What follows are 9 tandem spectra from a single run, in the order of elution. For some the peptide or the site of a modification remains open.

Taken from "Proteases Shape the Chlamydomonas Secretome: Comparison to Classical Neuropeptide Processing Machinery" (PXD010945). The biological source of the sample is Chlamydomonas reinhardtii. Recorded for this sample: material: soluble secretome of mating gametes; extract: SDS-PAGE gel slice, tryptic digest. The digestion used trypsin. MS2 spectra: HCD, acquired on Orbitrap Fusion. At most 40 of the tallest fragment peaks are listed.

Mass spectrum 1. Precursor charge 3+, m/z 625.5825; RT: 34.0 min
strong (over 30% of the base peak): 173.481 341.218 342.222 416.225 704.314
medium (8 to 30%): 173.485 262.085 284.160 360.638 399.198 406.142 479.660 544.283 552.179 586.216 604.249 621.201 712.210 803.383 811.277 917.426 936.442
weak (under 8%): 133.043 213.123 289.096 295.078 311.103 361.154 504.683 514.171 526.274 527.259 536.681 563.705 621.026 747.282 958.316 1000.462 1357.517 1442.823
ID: M[+31.9898]MEQC[+57.0215]VM[+15.9949]NVC[+57.0215]QPGSR - moderate, 65%; or MM[+31.9898]EQC[+57.0215]VM[+15.9949]NVC[+57.0215]QPGSR - very low, 25%
Protein match: fructose-bisphosphatase (CHLRE_12g510650v5, A8IKQ0)
Protein's organism: Chlamydomonas reinhardtii
What each peak is, taking the likeliest candidate: y4 = 416.225, y5 = 544.283, y6 = 704.314, y7 = 803.383, y8 = 917.426, b2 = 295.078, b4 = 552.179, b5 = 712.210, b6 = 811.277, b7 = 958.316, y4-NH3 = 399.198, y5-H2O = 526.274, y5-NH3 = 527.259, y9-CH4SO = 1000.462, prec-CH4SO+++ = 604.249, int M[+15.9949]N = 262.085, int QC[+57.0215] = 289.096, int VM[+15.9949]N = 361.154, C(cam) immonium = 133.043

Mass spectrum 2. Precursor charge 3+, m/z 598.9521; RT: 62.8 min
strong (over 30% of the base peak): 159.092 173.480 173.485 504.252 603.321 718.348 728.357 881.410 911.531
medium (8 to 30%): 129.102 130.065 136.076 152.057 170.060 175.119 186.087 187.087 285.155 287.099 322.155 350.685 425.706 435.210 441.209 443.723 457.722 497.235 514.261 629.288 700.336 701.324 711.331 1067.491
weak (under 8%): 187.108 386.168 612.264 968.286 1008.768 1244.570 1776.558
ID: VDKN[+0.9840]GNVWYDVNNTR - moderate, 65%; or VDKNGN[+0.9840]VWYDVNNTR - very low, 30%
Protein match: Uncharacterized protein (CHLRE_09g406600v5, A8J7S1)
Protein's organism: Chlamydomonas reinhardtii
What each peak is, taking the likeliest candidate: y1 = 175.119, y4 = 504.252, y5 = 603.321, y6 = 718.348, y7 = 881.410, y7++ = 441.209, y8 = 1067.491, b6 = 629.288, b7 = 728.357, b8++ = 457.722, y6-H2O = 700.336, y6-NH3 = 701.324, b5-H2O = 497.235, b6-NH3 = 612.264, b7-NH3 = 711.331, a2 = 187.108, int N[+0.9840]GN = 287.099, int N[+0.9840]GNV = 386.168, Y immonium = 136.076, W immonium = 159.092

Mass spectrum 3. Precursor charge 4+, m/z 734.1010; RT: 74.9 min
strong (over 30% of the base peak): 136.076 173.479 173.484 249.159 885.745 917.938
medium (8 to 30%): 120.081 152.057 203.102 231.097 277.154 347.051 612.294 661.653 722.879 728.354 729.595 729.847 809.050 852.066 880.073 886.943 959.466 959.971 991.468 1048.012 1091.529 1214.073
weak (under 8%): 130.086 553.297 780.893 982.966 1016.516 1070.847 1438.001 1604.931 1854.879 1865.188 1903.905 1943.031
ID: YITEDQSLFGAM[+15.9949]DGHGPHGHLVSGYVK as its M+2 isotope - high, 90%
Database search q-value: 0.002
Protein match: PPM-type phosphatase domain-containing protein (CHLRE_01g030200v5, A8HQG8)
Protein's organism: Chlamydomonas reinhardtii
What each peak is: y5 = 553.297, y14++ = 722.879, y18++ = 917.938, y18+++ = 612.294, y19++ = 991.468, y20++ = 1048.012, y21++ = 1091.529, y23+++ = 809.050, y24+++ = 852.066, y25+++ = 885.745, b2 = 277.154, y1-NH3 = 130.086, y19-CH4SO++ = 959.466, y19-NH3++ = 982.966, a2 = 249.159, int TE-CO = 203.102, int TE = 231.097, F immonium = 120.081, Y immonium = 136.076, y19-CH4SO++ isotope = 959.971

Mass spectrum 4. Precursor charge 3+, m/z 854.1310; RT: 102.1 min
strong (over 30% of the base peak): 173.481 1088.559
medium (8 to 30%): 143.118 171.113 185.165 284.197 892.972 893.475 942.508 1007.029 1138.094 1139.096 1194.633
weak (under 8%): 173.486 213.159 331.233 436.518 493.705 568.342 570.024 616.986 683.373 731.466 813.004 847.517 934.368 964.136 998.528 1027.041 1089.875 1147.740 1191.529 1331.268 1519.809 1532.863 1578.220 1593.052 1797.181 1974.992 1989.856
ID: AVLVYEVARPTPETTSAELAELAK as its M+2 isotope - high, 90%
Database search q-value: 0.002
Protein match: indole-3-glycerol-phosphate synthase (CHLRE_13g575800v5, A0A2K3D004)
Protein's organism: Chlamydomonas reinhardtii
What each peak is: y3 = 331.233, y17++ = 892.972, y18++ = 942.508, y19++ = 1007.029, y20++ = 1088.559, y21++ = 1138.094, y22++ = 1194.633, b2 = 171.113, b3 = 284.197, b17++ = 893.475, a2 = 143.118

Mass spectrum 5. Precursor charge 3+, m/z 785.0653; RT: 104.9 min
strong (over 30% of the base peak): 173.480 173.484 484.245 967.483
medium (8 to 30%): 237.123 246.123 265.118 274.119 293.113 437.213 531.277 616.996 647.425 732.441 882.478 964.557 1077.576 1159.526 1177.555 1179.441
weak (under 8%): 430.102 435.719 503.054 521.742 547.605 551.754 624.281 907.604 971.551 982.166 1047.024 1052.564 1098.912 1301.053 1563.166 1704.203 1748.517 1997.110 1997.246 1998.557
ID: SWVEETVAEAGIIPPGNAPGETK as its M+1 isotope - low, 60%; or something unlisted - low, 40%
What each peak is: y5 = 531.277, y9++ = 435.719, y10 = 967.483, y10++ = 484.245, b2 = 274.119, b11 = 1159.526, a2 = 246.123, int PPGNA = 437.213

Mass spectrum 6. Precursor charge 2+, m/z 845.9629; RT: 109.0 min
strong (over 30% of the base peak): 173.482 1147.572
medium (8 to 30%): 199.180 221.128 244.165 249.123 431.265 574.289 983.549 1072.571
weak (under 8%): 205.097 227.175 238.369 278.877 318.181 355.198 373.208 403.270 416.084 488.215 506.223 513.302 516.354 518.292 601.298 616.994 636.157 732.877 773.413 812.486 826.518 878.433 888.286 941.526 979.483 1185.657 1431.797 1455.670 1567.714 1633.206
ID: LIFGLPATW[+31.9898]AATQAAK - very low, 35%; or something unlisted - moderate, 65%
What each peak is: y5 = 518.292, y8 = 878.433, y9 = 979.483, y11 = 1147.572, y11++ = 574.289, y14++ = 732.877, b2 = 227.175, b4 = 431.265, a2 = 199.180, a4 = 403.270, int IFG = 318.181, int PATW[+31.9898] = 488.215

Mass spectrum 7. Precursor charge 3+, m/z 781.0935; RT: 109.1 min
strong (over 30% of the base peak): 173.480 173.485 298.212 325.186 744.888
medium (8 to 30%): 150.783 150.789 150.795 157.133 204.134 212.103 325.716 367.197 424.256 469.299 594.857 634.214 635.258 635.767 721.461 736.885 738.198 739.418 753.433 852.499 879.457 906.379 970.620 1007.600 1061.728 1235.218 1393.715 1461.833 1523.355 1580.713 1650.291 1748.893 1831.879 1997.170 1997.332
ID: AIIMPNLVPPVNTTQAAIEYGK as its M+1 isotope - high, 90%
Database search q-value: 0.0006
Protein match: Dihydroorotase, mitochondrial (CHLRE_11g467550v5, A0A2K3D822)
Protein's organism: Chlamydomonas reinhardtii
What each peak is: y2 = 204.134, y3 = 367.197, y8 = 879.457, y14++ = 744.888, b3 = 298.212, b7 = 753.433, b8 = 852.499, a2 = 157.133, int PNL = 325.186, int PNLV = 424.256

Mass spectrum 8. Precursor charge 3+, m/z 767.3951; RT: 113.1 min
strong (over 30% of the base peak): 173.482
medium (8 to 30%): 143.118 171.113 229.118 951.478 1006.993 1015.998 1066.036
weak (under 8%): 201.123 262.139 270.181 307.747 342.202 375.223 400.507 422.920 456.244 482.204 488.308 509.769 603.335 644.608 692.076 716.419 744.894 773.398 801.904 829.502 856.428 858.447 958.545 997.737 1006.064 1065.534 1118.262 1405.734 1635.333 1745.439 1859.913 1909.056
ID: AVVEGELDKIC[+47.9847]HEILDLLDK - moderate, 80%; or something unlisted - very low, 20%
What each peak is: y2 = 262.139, y3 = 375.223, y4 = 488.308, y5 = 603.335, y6 = 716.419, y7 = 829.502, y8 = 958.545, y13++ = 801.904, y14++ = 858.447, y16++ = 951.478, y17++ = 1015.998, y18++ = 1065.534, b2 = 171.113, b3 = 270.181, b5 = 456.244, y17-H2O++ = 1006.993, a2 = 143.118, int VE-CO = 201.123, int VE = 229.118, int ILD = 342.202

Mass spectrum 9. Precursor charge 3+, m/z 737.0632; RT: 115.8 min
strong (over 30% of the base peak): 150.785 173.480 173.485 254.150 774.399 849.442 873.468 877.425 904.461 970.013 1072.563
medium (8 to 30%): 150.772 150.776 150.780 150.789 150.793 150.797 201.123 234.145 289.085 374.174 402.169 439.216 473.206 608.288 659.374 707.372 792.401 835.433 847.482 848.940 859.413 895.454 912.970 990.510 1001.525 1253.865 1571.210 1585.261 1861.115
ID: ASILQLLDDHLIPTASTGESK - high, 90%
Mass error: +1.8 ppm
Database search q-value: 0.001
Protein match: 14-3-3-like protein (P52908)
Protein's organism: Chlamydomonas reinhardtii
Termini: one end was not made by the enzyme
What each peak is: y2 = 234.145, y6 = 608.288, y9 = 877.425, y9++ = 439.216, y10 = 990.510, y15++ = 792.401, y16++ = 848.940, y17++ = 912.970, y9-H2O = 859.413, y17-NH3++ = 904.461, b3-H2O = 254.150